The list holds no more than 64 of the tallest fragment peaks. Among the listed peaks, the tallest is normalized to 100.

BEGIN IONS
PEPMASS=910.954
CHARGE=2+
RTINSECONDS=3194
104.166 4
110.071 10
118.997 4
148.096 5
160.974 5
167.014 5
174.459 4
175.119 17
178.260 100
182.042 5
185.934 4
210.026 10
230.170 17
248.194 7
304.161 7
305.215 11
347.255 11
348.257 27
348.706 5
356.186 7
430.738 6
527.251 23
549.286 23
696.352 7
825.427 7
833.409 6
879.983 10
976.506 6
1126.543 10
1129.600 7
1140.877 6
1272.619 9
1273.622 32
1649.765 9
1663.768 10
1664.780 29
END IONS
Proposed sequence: [TMTpro]-EDFHYGMVVTYR
Certainty: confident, 99%
Elemental formula: C77[13C]7H122N18[15N]2O23S
Share of listed intensity explained: 24%
Taxon: Mus musculus
Neutral mass: 1819.893 Da
Identified fragments:
y1 175.119
y7 825.427
y10 1272.619
b2 549.286
b3 696.352
b4 833.409
b6++ 527.251
imm. H 110.071
whole tag 305.215

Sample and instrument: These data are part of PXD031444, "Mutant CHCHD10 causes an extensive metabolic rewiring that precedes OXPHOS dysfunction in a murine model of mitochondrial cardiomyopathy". The sample analysed here came from Mus musculus. The study asks how mutant CHCHD10 drives metabolic rewiring and the mitochondrial integrated stress response in the heart before bioenergetic failure. Heart tissue from CHCHD10 knock-in mutant mice and wild-type controls was profiled by proteomics. Sample details: material: heart. The digestion used trypsin. Instrument: Orbitrap Fusion Lumos, HCD.